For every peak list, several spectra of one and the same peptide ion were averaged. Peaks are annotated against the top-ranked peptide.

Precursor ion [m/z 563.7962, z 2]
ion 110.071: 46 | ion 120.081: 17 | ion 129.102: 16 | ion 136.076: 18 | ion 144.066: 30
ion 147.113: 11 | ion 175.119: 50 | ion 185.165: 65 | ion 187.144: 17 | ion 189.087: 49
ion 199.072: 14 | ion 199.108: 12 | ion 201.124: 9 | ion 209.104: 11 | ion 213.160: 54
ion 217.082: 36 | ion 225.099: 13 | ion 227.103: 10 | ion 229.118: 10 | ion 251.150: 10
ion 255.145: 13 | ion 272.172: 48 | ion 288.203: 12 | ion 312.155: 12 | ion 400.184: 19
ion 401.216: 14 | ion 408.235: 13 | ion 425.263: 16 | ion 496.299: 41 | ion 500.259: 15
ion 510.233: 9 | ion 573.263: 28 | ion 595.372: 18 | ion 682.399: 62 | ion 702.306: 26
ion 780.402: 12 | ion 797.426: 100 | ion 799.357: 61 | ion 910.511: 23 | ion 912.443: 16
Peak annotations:
ion	m/z
y1 +R	175.119
y2 +L	288.203
y3 +H	425.263
y4 +A	496.299
y5 +V	595.372
y6 +S	682.399
y7 +D	797.426
y8 +I	910.511
b2 +DT	217.082
y3-NH3	408.235
y7-NH3	780.402
b2-H2O	199.072
b3-H2O	312.155
a2	189.087
int ID-CO	201.124
int AH	209.104
int ID	229.118
int HL	251.150
immonium H	110.071
Matches:
  DTIDSVAHLR - 99%
Modified residues: none | Elemental formula: C47H79N15O17 | Theoretical neutral mass: 1125.5778 Da | Share of listed intensity explained: 52% | Protein match: Putative 2-dehydro-3-deoxy-D-gluconate aldolase YagE (yagE, P75682) | Organism: Escherichia coli

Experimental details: Source species: Escherichia coli. Peptide fragmentation: HCD.